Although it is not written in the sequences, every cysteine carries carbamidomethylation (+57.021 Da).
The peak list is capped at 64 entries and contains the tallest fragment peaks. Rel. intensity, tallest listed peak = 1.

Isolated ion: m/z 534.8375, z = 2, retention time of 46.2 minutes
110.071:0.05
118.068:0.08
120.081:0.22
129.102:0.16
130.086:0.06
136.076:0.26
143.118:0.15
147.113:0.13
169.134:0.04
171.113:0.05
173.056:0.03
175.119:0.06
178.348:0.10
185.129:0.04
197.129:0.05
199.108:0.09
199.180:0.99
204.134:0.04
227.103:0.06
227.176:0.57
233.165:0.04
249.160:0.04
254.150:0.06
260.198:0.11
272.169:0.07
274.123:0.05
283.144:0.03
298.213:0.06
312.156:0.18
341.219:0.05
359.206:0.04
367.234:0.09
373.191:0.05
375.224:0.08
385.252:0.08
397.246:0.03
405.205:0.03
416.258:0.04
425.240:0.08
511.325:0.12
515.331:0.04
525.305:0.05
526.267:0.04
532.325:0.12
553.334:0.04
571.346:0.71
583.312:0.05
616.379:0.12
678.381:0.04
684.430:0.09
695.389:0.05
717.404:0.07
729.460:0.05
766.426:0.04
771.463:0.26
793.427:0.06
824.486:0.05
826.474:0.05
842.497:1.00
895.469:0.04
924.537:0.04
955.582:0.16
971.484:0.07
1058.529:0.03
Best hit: ILASIPVDLK (prob. 0.99)
PTMs: none; Elemental formula: C50H89N11O14; Backbone bonds with an ion: 8 of 9; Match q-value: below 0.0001; Order taken from the database: P6-V7
Peak annotations:
842.497: y8
199.180: a2
571.346: y5
227.176: b2
771.463: y7
312.156: internal PVD
129.102: y1-H2O
955.582: y9
147.113: y1
260.198: y2
367.234: b4-H2O
684.430: y6
425.240: internal IPVD
375.224: y3
298.213: b3
130.086: y1-NH3
197.129: internal PV
824.486: y8-H2O
185.129: internal LA
553.334: y5-H2O
169.134: internal PV-CO
397.246: internal SIPV

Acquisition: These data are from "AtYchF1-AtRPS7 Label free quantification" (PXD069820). Species sampled: Arabidopsis thaliana. Conditions of this sample: material: whole seedlings; time: 11 days old. Digestion of the proteins employed trypsin. The peptide ions were fragmented by HCD; the mass spectrometer was Orbitrap Fusion Lumos.